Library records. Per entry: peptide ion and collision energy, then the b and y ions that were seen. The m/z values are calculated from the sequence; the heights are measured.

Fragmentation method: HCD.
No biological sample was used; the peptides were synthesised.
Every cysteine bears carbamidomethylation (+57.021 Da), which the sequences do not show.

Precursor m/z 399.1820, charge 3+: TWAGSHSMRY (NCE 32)
182.081	142	y_1
235.115	23	y_3++
288.134	127	b_2
347.160	463	y_5++
364.162	107	b_7++
390.677	160	y_6++
419.187	253	y_7++
454.706	450	y_8++
469.223	153	y_3
547.745	25	y_9++
556.255	999	y_4
693.314	202	y_5
780.346	112	y_6
837.367	274	y_7
908.404	131	y_8

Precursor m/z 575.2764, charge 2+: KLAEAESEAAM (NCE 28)
150.058	999	y_1
221.095	520	y_2
242.186	23	b_2
292.133	47	y_3
313.223	53	b_3
429.714	131	b_8++
442.266	35	b_4
465.232	244	b_9++
500.751	36	b_10++
513.303	99	b_5
642.346	125	b_6
729.378	97	b_7
858.420	518	b_8
929.457	997	b_9
1000.495	758	b_10

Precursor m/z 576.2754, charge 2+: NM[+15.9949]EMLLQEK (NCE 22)
147.113	96	y_1
262.086	726	b_2
276.155	221	y_2
391.128	270	b_3
404.214	328	y_3
517.298	455	y_4
519.254	325	y_8++
522.169	176	b_4
630.382	416	y_5
635.253	155	b_5
748.337	106	b_6
761.423	547	y_6
876.395	55	b_7
890.465	999	y_7
1005.438	47	b_8
1037.501	18	y_8

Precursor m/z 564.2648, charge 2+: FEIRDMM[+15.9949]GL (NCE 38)
132.102	654	y_1
189.123	520	y_2
277.118	465	b_2
331.169	195	b_5++
336.159	100	y_3
546.303	117	b_4
661.330	999	b_5
738.327	169	y_6
792.371	873	b_6
851.411	348	y_7
939.406	119	b_7
980.454	172	y_8
996.428	116	b_8

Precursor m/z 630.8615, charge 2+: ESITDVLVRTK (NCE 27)
147.113	43	y_1
217.082	219	b_2
248.160	102	y_2
330.166	101	b_3
358.245	26	y_6++
404.262	309	y_3
415.758	43	y_7++
431.214	111	b_4
466.282	233	y_8++
503.330	318	y_4
522.824	324	y_9++
546.241	144	b_5
566.340	282	y_10++
616.414	639	y_5
645.309	65	b_6
715.482	472	y_6
758.393	49	b_7
830.509	586	y_7
931.557	999	y_8
1013.563	92	b_9
1044.641	109	y_9
1114.610	49	b_10

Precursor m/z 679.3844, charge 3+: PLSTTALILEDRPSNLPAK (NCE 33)
147.113	351	y_1
211.144	756	b_2
218.150	90	y_2
298.176	287	b_3
315.203	875	y_3
428.287	79	y_4
441.761	36	y_8++
499.275	54	y_9++
542.330	35	y_5
571.309	78	b_6
620.338	113	y_11++
676.880	155	y_12++
684.393	60	b_7
726.414	105	y_7
733.422	237	y_13++
768.941	204	y_14++
819.465	269	y_15++
861.475	53	b_16++
869.989	233	y_16++
882.516	125	y_8
913.505	999	y_17++
970.047	315	y_18++
997.543	114	y_9
1126.585	159	y_10
1239.669	320	y_11
1352.753	189	y_12
1465.837	74	y_13
1536.874	35	y_14

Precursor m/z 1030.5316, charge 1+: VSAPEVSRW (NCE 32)
448.230	232	y_3
484.240	394	b_5
547.299	904	y_4
583.309	194	b_6
773.394	412	y_6
826.442	999	b_8

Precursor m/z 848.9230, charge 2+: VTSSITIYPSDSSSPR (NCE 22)
175.119	6	y_1
201.123	28	b_2
272.172	21	y_2
288.155	8	b_3
359.204	13	y_3
375.187	36	b_4
446.236	9	y_4
488.271	131	b_5
498.225	4	y_9++
533.268	32	y_5
589.319	84	b_6
605.291	7	y_11++
661.833	7	y_12++
702.403	149	b_7
705.349	7	y_13++
735.327	29	y_7
748.865	28	y_14++
799.389	7	y_15++
832.380	912	y_8
865.467	91	b_8
962.519	5	b_9
995.443	999	y_9
1108.527	211	y_10
1164.578	3	b_11
1209.575	495	y_11
1251.610	6	b_12
1322.659	41	y_12
1409.691	19	y_13
1425.674	6	b_14
1496.723	22	y_14

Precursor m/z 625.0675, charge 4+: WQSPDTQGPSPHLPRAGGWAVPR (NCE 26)
315.145	226	b_2
402.177	95	b_3
533.799	97	y_10++
628.671	64	y_18+++
699.364	339	y_20+++
707.397	125	y_13++
728.375	999	y_21+++
771.061	81	y_22+++
799.439	87	y_15++
827.950	238	y_16++
891.979	64	y_17++
942.503	53	y_18++
1028.493	42	b_19++